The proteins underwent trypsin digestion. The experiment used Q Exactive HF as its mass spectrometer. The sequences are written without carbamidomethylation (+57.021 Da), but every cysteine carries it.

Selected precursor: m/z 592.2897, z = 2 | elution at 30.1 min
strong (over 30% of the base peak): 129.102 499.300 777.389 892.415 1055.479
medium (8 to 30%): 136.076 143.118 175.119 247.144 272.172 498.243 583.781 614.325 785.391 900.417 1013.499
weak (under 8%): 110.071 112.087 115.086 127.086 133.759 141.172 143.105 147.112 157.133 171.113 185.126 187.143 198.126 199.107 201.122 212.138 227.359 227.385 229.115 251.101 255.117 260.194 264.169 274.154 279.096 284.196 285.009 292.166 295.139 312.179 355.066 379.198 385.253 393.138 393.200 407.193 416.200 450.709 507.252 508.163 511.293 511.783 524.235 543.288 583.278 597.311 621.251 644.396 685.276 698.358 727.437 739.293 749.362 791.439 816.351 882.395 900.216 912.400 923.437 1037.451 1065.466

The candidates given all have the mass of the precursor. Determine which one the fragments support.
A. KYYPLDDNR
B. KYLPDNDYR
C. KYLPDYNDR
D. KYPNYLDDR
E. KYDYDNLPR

E. Matched fragment ions of the b and y series: 4 for A, 4 for B, 4 for C, 4 for D and 10 for E.

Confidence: 0.99
Labelled peaks:
- y1, 175.119
- y2, 272.172
- y3, 385.253
- y4, 499.300
- y5, 614.325
- y6, 777.389
- y7, 892.415
- y8, 1055.479
- b2, 292.166
- b3, 407.193
- b2-18, 274.154
- a2, 264.169
- a3, 379.198
- prec-17^2+, 583.781
- YD-28 internal, 251.101
- YD internal, 279.096
- YDN internal, 393.138
- imm R-17, 112.087
- imm Y, 136.076
Looks chimeric with: GIIDSTVGEHR/2 at m/z 592.31, with b2 171.113, b3 284.196, y2 312.179, y4 498.243, y5 597.311, y6 698.358, y7 785.391, y8 900.417, y9 1013.499